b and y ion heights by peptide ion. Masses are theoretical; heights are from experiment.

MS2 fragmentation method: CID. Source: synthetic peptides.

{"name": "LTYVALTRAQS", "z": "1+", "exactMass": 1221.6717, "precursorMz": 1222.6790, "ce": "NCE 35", "peak_mz": [461.247,477.271,548.308,562.294,661.392,675.378,746.416,762.440,845.484,918.541,989.578,1008.547,1109.595,1117.636], "height": [5,2,8,4,6,3,6,3,6,50,16,13,3,100], "ion": ["y4","b4","b5","y5","b6","y6","y7","b7","y8","b8","b9","y9","y10","b10"]}

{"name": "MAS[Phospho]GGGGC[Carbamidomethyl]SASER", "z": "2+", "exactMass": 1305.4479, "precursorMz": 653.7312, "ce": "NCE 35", "peak_mz": [203.085,304.162,355.150,370.083,383.661,391.194,412.172,427.105,440.683,462.231,469.193,484.126,541.148,549.263,552.692,588.211,598.169,709.293,758.200,766.315,823.336,845.232,880.358,916.269,937.379,1003.301,1104.378,1132.344,1175.415], "height": [12,14,3,35,2,73,6,1,7,33,7,4,4,72,25,32,3,37,4,43,69,3,40,3,100,9,27,7,4], "ion": ["b2","y2","y6²⁺","b3","y7²⁺","y3","y8²⁺","b4","y9²⁺","y4","y10²⁺","b5","b6","y5","y11²⁺","y12²⁺","b7","y6","b8","y7","y8","b9","y9","b10","y10","b11","y11","b12","y12"]}

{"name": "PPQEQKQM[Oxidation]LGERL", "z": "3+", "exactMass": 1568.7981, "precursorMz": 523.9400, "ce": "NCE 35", "peak_mz": [195.113,288.203,323.171,417.246,418.717,431.726,452.214,474.267,492.234,495.774,548.776,559.803,577.287,580.273,587.351,624.324,641.808,688.354,708.367,719.859,734.387,736.880,862.445], "height": [3,5,1,3,4,4,11,30,100,6,1,8,1,6,19,5,1,9,19,37,9,43,3], "ion": ["b2","y2","b3","y3","b7²⁺","y7²⁺","b4","y4","b8²⁺","y8²⁺","b9²⁺","y9²⁺","b10²⁺","b5","y5","y10²⁺","b11²⁺","y11²⁺","b6","b12²⁺","y6","y12²⁺","y7"]}

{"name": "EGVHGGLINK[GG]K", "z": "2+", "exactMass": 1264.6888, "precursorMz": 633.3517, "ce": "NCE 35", "peak_mz": [269.124,382.208,389.251,422.256,423.199,480.220,490.785,503.294,537.242,540.320,560.299,568.830,616.378,650.326,729.462,763.410,786.483,843.505,877.453,980.564,1119.591,1136.653], "height": [2,2,14,1,19,9,100,32,6,12,20,62,83,9,9,17,23,70,8,10,9,1], "ion": ["b6²⁺","b8²⁺","y2","y7²⁺","b4","b5","y8²⁺","y3","b6","y9²⁺","b10²⁺","y10²⁺","y4","b7","y5","b8","y6","y7","b9","y8","b10","y10"]}

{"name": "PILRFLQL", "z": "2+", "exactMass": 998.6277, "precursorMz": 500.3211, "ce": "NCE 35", "peak_mz": [211.144,260.160,324.228,370.745,373.245,434.774,480.329,627.398,676.414,740.482,789.498,868.540,902.582], "height": [7,5,2,4,1,100,5,4,4,21,22,8,2], "ion": ["b2","y2","b3","b6²⁺","y3","b7²⁺","b4","b5","y5","b6","y6","b7","y7"]}

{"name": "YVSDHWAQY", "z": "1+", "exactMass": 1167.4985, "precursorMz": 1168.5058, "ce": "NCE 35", "peak_mz": [567.256,602.257,704.315,788.336,819.342,859.373,906.374,987.432,1005.442], "height": [3,23,18,75,4,74,16,100,4], "ion": ["y4","b5","y5","b6","y6","b7","y7","b8","y8"]}

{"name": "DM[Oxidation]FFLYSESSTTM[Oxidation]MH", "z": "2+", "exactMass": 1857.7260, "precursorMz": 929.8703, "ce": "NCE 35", "peak_mz": [263.070,287.117,410.138,434.153,535.200,557.206,636.248,670.291,723.280,725.305,798.839,810.312,833.354,872.357,920.386,939.355,1026.387,1049.428,1136.460,1189.450,1223.493,1302.534,1324.540,1425.588,1449.603,1572.623,1596.671,1703.664], "height": [2,1,12,8,19,18,18,28,32,2,5,52,50,3,12,10,100,19,22,83,4,41,5,3,15,2,8,3], "ion": ["b2","y2","b3","y3","y4","b4","y5","b5","y6","y12²⁺","y13²⁺","y7","b6","y14²⁺","b7","y8","y9","b8","b9","y10","b10","y11","b11","b12","y12","b13","y13","b14"]}

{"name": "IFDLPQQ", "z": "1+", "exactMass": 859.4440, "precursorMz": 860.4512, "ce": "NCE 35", "peak_mz": [372.188,376.187,485.272,489.271,586.324,600.299,714.382,747.367], "height": [100,3,5,4,2,4,15,2], "ion": ["y3","b3","y4","b4","b5","y5","b6","y6"]}

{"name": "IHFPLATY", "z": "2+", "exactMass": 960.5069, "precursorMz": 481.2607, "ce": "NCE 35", "peak_mz": [182.081,251.150,283.129,354.166,390.724,398.219,467.250,564.303,608.355,679.393,711.371,780.440], "height": [58,4,57,9,20,6,2,5,15,66,3,100], "ion": ["y1","b2","y2","y3","b7²⁺","b3","y4","y5","b5","b6","y6","b7"]}

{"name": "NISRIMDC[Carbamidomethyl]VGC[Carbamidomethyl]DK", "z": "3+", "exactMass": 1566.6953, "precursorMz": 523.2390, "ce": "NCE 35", "peak_mz": [228.134,358.200,369.649,415.713,422.170,427.163,471.267,479.192,492.683,495.728,545.263,578.260,627.275,670.791,711.302,727.333,738.291,853.318], "height": [6,1,1,2,1,2,2,9,1,4,2,3,2,100,1,2,2,2], "ion": ["b2","b6²⁺","y6²⁺","b7²⁺","y3","y7²⁺","b4","y4","y8²⁺","b8²⁺","b9²⁺","y5","y10²⁺","y11²⁺","b12²⁺","y12²⁺","y6","y7"]}